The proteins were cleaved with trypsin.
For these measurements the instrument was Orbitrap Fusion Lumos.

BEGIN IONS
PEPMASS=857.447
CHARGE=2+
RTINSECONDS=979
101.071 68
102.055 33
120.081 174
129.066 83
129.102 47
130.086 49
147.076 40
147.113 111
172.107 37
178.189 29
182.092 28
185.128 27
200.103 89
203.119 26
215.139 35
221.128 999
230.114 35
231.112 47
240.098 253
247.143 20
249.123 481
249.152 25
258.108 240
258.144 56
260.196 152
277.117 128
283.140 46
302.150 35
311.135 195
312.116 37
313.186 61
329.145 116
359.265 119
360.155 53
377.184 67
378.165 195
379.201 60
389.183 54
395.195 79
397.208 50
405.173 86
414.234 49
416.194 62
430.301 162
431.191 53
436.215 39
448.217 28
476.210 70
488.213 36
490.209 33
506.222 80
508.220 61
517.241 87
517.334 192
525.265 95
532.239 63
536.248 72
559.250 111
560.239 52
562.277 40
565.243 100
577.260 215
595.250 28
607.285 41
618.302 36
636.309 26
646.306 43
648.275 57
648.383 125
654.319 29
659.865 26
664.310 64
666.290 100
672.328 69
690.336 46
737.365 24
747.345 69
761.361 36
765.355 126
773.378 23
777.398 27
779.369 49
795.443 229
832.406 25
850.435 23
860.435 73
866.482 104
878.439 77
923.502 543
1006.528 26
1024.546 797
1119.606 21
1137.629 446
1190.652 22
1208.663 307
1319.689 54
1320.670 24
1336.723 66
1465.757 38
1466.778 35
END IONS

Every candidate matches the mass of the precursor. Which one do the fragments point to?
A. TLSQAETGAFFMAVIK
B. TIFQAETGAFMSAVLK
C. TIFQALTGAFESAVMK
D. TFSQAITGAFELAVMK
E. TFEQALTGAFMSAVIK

E, which is TFEQALTGAFMSAVIK. Match counts for b and y ions: 5 for A, 12 for B, 2 for C, 3 for D and 19 for E.

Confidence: 99%
Assigned peaks:
147.113 y(1)
260.196 y(2)
359.265 y(3)
430.301 y(4)
517.334 y(5)
648.383 y(6)
795.443 y(7)
866.482 y(8)
923.502 y(9)
1024.546 y(10)
1137.629 y(11)
1208.663 y(12)
1336.723 y(13)
1465.757 y(14)
249.123 b(2)
378.165 b(3)
506.222 b(4)
577.260 b(5)
690.336 b(6)
129.102 y(1)-H2O
130.086 y(1)-NH3
1006.528 y(10)-H2O
1119.606 y(11)-H2O
1190.652 y(12)-H2O
1319.689 y(13)-NH3
659.865 y(13)-H2O 2+
231.112 b(2)-H2O
360.155 b(3)-H2O
488.213 b(4)-H2O
559.250 b(5)-H2O
560.239 b(5)-NH3
672.328 b(6)-H2O
773.378 b(7)-H2O
221.128 a(2)
129.066 int(GA)
172.107 int(QA-CO)
185.128 int(AL)
200.103 int(QA)
215.139 int(LT)
230.114 int(TGA)
240.098 int(EQ-H2O)
258.108 int(EQ)
258.144 int(SAV)
277.117 int(FE)
311.135 int(EQA-H2O)
313.186 int(QAL)
329.145 int(EQA)
377.184 int(TGAF)
389.183 int(MSAV)
405.173 int(FEQ)
414.234 int(QALT)
476.210 int(FEQA)
101.071 imm(Q)
102.055 imm(E)
120.081 imm(F)